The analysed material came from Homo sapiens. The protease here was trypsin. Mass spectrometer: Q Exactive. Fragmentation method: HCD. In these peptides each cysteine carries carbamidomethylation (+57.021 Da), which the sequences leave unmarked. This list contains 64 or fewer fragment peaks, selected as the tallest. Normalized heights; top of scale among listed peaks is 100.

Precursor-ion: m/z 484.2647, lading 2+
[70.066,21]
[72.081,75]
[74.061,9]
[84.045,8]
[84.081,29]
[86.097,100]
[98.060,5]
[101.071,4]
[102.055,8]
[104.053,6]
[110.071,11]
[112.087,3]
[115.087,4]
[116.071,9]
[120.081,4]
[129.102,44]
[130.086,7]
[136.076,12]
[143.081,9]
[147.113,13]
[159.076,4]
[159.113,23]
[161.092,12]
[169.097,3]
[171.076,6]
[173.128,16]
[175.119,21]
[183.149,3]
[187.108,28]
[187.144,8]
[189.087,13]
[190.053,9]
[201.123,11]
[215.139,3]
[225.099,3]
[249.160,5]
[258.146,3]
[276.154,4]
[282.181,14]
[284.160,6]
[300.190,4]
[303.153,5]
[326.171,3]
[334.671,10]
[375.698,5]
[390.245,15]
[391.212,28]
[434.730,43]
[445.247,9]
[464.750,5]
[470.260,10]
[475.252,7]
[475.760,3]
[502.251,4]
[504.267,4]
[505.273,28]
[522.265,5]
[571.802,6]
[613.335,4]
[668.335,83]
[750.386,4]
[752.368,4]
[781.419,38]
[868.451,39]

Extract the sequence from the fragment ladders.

The precursor m/z of 484.2647 at charge 2+ translates to a neutral mass of 966.515 Da.

y ladder as read from the C-terminus, with water plus a proton (19.018) as the base:
y1 175.119: +156.101 = R
y3 390.245: +215.126 = a gap that fits K + S (order open)
y4 505.273: +115.028 = D
y5 668.335: +163.062 = Y
y6 781.419: +113.084 = L/I
y7 868.451: +87.032 = S
From the final y ion to the whole peptide (MH+): 99.07 = V

b series from the N-terminal end, starting value H+ (1.007):
b2 187.108: +186.101 = a gap that fits S + V (order open)
b3 300.190: +113.082 = L/I

Together the steps give VSLYD<gap 215.126>R, with each open stretch written as its mass. Each L may be isoleucine.

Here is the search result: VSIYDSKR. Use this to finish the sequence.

Gap 215.126 -> SK (215.127)
Its calculated mass is 966.513 Da, and the precursor gives 966.515.

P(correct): 0.99
Interpreted peaks: 175.119 -> y1; 390.245 -> y3; 505.273 -> y4; 668.335 -> y5; 334.671 -> y5++; 781.419 -> y6; 391.212 -> y6++; 868.451 -> y7; 434.730 -> y7++; 187.108 -> b2; 300.190 -> b3; 169.097 -> b2-H2O; 282.181 -> b3-H2O; 445.247 -> b4-H2O; 159.113 -> a2; 173.128 -> internal SI-CO; 201.123 -> internal SI; 72.081 -> imm. V; 84.081 -> imm. K-NH3; 86.097 -> imm. L/I; 112.087 -> imm. R-NH3; 136.076 -> imm. Y